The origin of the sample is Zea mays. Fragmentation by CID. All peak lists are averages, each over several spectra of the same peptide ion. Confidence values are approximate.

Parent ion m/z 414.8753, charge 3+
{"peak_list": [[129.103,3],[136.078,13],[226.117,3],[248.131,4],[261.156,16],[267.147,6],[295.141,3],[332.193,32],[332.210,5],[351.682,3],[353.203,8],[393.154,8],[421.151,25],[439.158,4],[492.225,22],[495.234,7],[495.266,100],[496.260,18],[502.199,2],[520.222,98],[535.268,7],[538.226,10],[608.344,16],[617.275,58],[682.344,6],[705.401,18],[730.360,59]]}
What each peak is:
y(2): 261.156
y(3): 332.193
y(4): 495.266
y(4)++: 248.131
y(5): 608.344
y(6): 705.401
y(6)++: 353.203
b(4): 439.158
b(5): 538.226
y(1)-H2O: 129.103
b(4)-H2O: 421.151
b(5)-H2O: 520.222
b(6)-H2O: 617.275
b(7)-H2O: 730.360
Y immonium: 136.078
First choice: EGDHVPLYANK, probability 99%
Modifications: none; Formula: C55H83N15O18; Backbone bonds with an ion: 6 of 10; Order taken from the database: E1-H4, N10-K11